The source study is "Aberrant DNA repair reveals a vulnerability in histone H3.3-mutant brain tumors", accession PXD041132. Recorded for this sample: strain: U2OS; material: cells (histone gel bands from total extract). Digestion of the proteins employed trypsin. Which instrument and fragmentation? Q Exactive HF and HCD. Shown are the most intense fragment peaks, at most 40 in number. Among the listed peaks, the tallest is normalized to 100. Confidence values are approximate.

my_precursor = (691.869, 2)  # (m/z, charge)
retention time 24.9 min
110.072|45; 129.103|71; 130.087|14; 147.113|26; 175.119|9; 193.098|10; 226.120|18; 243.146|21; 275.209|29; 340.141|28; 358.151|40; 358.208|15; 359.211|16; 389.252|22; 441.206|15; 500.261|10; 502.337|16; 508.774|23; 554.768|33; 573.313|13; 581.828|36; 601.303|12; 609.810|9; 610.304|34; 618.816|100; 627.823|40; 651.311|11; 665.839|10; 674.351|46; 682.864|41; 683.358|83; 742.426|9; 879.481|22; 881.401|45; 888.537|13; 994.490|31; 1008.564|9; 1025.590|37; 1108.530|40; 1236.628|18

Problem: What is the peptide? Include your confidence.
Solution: GYHHRTEINKK
Confidence: 0.85
Not ruled out: GYHHRTELNKK (confidence 0.15)
Mass alone cannot separate the I and L versions.

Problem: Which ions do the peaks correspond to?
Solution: b10(2+) = 618.816; parent-NH3(2+) = 683.358; y1-H2O = 129.103; b7 = 881.401; H immonium = 110.072; parent-H2O(2+) = 682.864; b9 = 1108.530; b3 = 358.151; y8 = 1025.590; y9(2+) = 581.828; b10-NH3(2+) = 610.304; b9(2+) = 554.768; b8 = 994.490; y2 = 275.209; b3-H2O = 340.141; y1 = 147.113; y3 = 389.252; NK internal = 243.146; b10 = 1236.628; y4 = 502.337; y6-NH3(2+) = 358.208; b7(2+) = 441.206; y1-NH3 = 130.087; y9-NH3(2+) = 573.313; y7 = 888.537; b5 = 651.311; a2 = 193.098; y8-NH3 = 1008.564; b10-H2O(2+) = 609.810

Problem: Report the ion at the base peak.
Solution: m/z 618.816 is labelled b10(2+), which refers to the first 10 residues (GYHHRTEINK), charge 2+.

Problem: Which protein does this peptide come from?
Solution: Large ribosomal subunit protein uL3 (RPL3, P39023), residues 273 to 283; number of other genes with the same peptide: 1.